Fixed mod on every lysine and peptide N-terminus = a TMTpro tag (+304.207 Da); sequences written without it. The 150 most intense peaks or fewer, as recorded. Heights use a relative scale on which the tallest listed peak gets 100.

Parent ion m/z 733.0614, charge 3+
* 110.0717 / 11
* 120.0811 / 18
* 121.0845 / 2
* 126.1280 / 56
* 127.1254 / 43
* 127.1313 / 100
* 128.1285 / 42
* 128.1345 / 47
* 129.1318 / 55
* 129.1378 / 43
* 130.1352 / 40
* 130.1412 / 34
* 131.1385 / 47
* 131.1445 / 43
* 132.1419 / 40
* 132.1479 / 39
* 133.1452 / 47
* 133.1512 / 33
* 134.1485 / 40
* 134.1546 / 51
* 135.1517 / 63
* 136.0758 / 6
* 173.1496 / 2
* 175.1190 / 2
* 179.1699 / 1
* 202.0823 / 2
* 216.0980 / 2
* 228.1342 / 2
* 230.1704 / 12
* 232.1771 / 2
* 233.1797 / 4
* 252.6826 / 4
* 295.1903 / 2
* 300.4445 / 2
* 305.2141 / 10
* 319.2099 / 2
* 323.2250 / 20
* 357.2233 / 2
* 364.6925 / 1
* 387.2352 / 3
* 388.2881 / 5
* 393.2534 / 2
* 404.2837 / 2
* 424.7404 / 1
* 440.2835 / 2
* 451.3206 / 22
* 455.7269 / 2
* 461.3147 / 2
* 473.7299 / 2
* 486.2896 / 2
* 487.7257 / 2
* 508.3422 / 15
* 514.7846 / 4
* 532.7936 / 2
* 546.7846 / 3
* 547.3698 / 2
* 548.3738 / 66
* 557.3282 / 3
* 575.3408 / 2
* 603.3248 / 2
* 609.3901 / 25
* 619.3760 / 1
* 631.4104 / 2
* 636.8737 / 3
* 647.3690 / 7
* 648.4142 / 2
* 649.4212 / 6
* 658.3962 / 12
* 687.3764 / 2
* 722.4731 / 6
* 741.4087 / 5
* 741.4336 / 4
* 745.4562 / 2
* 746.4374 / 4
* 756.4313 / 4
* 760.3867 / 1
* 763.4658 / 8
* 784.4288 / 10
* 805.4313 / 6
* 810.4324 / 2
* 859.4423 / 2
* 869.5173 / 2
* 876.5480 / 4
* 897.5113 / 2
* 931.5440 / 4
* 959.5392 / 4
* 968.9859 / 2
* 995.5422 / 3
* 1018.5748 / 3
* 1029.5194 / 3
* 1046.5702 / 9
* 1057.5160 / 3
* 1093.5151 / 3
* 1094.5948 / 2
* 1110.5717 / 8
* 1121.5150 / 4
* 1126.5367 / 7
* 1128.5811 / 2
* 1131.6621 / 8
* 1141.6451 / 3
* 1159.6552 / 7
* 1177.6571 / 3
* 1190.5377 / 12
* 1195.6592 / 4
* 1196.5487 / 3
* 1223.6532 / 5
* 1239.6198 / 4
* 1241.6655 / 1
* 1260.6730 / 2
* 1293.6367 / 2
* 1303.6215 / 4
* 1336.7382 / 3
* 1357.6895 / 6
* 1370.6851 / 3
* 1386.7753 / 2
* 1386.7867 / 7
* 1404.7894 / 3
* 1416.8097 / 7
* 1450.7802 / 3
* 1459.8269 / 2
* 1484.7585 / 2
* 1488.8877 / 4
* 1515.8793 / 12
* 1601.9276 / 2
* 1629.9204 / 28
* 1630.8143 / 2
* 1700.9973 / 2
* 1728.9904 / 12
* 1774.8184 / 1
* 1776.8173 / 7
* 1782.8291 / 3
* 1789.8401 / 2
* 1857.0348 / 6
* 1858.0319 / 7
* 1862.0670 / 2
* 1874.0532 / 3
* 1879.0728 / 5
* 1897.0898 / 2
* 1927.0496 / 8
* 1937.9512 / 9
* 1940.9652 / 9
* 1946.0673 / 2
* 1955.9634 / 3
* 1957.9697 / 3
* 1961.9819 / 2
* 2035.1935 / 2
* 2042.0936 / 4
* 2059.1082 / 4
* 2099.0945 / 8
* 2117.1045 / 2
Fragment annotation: y1 +K (451.32); y2 +P (548.37); y3 +T (649.42); y4 +N (763.47); y5 +L (876.55); b1 +R (461.31); b2²⁺ +Q (295.19); b5²⁺ +S[+79.9663]M[+15.9949]A (487.73); b6 +F (1121.52); y3-H2O (631.41); y4-H2O (745.46); y4-NH3 (746.44); b3-H3PO4 (658.40); b4-H3PO4 (805.43); b6-CH4SO (1057.52); b7-H3PO4 (1110.57); b7-H2O (1190.54); b8-H3PO4 (1223.65); b8-H2O (1303.62); b9-H3PO4 (1336.74); b10-H3PO4 (1450.78); b10-CH4SO (1484.76); a6 (1093.52); F immonium (120.08); cleaved tag (305.21); reporter (126.13); reporter (127.13); reporter (127.13); reporter (128.13); reporter (128.13); reporter (129.13); reporter (129.14); reporter (130.14); reporter (130.14); reporter (131.14); reporter (131.14); reporter (132.14); reporter (132.15); reporter (133.15); reporter (133.15); reporter (134.15); reporter (134.15); reporter (135.15); F immonium isotope (121.08)
Candidates:
- RQS[+79.9663]M[+15.9949]AFSILNTPK	very strong, 99%
Modifications: phosphorylation on S3 and oxidation on M4
Calculated mass: 2196.1623 Da
Explained intensity: 70%
Bond coverage: 9 of 12
Taxon: Homo sapiens
Measured neutral mass: 2196.162 Da
Order not shown by the fragments: S3-A5, S7-I8

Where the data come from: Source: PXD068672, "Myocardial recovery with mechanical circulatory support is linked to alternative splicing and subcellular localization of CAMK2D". Organism of origin: Homo sapiens. Sample conditions: material: left ventricular myocardium. Proteins were cut into peptides with trypsin. Source instrument: Q Exactive HF-X. Fragment peaks have been charge-reduced to 1+ wherever their charge could be determined.